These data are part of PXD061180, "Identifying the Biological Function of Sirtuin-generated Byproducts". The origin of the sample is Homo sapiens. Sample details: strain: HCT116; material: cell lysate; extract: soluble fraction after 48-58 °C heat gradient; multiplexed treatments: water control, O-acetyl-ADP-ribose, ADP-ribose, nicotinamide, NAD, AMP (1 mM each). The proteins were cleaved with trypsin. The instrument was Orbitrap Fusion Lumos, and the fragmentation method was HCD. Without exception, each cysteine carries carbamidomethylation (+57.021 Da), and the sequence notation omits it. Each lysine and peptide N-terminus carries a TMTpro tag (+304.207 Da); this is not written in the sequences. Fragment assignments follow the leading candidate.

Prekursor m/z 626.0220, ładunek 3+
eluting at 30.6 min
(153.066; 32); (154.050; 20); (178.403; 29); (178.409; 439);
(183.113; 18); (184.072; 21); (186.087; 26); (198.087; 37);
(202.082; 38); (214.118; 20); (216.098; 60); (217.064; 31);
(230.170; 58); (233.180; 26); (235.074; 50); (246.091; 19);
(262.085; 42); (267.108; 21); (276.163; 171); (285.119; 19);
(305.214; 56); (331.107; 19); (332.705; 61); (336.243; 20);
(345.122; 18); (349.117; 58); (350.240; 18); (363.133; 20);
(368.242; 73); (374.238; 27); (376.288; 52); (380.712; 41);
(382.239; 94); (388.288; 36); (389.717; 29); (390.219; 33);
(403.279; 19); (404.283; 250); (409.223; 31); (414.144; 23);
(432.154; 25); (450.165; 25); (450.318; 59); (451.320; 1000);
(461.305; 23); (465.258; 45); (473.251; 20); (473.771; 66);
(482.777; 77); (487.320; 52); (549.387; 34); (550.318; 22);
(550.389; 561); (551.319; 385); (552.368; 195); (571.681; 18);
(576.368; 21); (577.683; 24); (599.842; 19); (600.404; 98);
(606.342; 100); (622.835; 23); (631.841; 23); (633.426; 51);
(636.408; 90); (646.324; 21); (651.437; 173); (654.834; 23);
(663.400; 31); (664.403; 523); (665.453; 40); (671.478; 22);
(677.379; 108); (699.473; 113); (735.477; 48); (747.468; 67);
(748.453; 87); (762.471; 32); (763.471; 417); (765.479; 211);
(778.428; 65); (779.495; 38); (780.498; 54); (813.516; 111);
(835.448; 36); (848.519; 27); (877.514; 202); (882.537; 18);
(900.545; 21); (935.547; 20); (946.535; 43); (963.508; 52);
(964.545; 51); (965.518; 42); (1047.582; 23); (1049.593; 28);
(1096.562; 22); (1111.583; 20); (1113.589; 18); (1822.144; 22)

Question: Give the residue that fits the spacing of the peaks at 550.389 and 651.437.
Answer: Spacing 101.048 -> threonine (T), residue mass 101.048.

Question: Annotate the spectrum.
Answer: 451.320 y1 | 550.389 y2 | 664.403 b3 | 763.471 b4 | 551.319 b2 | 404.283 b1 | 765.479 y4 | 877.514 b5 | 651.437 y3 | 699.473 b4-CH4SO | 813.516 b5-CH4SO | 600.404 b3-CH4SO | 636.408 a3 | 748.453 y4-NH3 | 747.468 y4-H2O | 216.098 internal NT | 349.117 internal NSM[Oxidation] | 305.214 tag ion | 487.320 b2-CH4SO | 376.288 a1 | 633.426 y3-H2O | 964.545 b6 | 235.074 internal SM[Oxidation] | 735.477 a4 | 946.535 b6-H2O | 262.085 internal M[Oxidation]N | 202.082 internal NS | 198.087 internal NT-H2O | 217.064 internal SM[Oxidation]-H2O | 1049.593 y7-CH4SO | 374.238 y4-H2O^2 | 848.519 y5-CH4SO | 450.165 internal SM[Oxidation]NT | 1047.582 b7-CH4SO | 1096.562 y7-NH3 | 900.545 b6-CH4SO | 184.072 internal NS-H2O | 214.118 internal VN | 363.133 internal M[Oxidation]NT | 1111.583 b7 | 935.547 y6-CH4SO | 331.107 internal NSM[Oxidation]-H2O | 1113.589 y7 | 345.122 internal M[Oxidation]NT-H2O

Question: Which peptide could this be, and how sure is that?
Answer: VM[Oxidation]LVNSM[Oxidation]NTVK [near certain]

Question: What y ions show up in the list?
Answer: y1, y2, y3, y4 and y7.

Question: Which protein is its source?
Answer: Vinculin (VCL, P18206), residues 189 to 199.

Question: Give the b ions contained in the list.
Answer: b1, b2, b3, b4, b5, b6 and b7.

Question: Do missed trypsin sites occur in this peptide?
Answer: None present.